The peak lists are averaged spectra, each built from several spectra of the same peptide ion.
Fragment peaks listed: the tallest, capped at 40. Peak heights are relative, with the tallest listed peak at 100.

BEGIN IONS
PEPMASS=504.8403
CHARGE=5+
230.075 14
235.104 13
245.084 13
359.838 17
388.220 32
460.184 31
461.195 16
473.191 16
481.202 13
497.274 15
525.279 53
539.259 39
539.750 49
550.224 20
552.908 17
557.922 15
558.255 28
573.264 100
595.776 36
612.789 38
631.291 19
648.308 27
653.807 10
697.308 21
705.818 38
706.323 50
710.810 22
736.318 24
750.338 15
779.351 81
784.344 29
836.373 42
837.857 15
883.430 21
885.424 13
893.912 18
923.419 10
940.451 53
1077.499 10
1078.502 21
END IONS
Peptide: MVN[+0.9840]NIYLNFDAFHGDKDHGGVR
P(correct): 50%
Other candidates: MVNN[+0.9840]IYLNFDAFHGDKDHGGVR [45%]
Too few site-determining ions to place the modification firmly.
What each peak is for the first candidate:
  230.075 N[+0.9840]N internal
  359.838 y10+++
  388.220 y4
  460.184 b4
  461.195 b4 13C
  481.202 FDAF internal
  525.279 y5
  539.259 y10++
  557.922 y15+++
  558.255 y15+++ 13C
  573.264 b5
  612.789 y11++
  648.308 y12++
  697.308 y13-NH3++
  705.818 y13++
  706.323 y13++ 13C
  736.318 b6
  779.351 y14++
  836.373 y15++
  883.430 y8
  923.419 y9-NH3
  940.451 y9
  1077.499 y10

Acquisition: The material is from Zea mays. Fragmented using CID.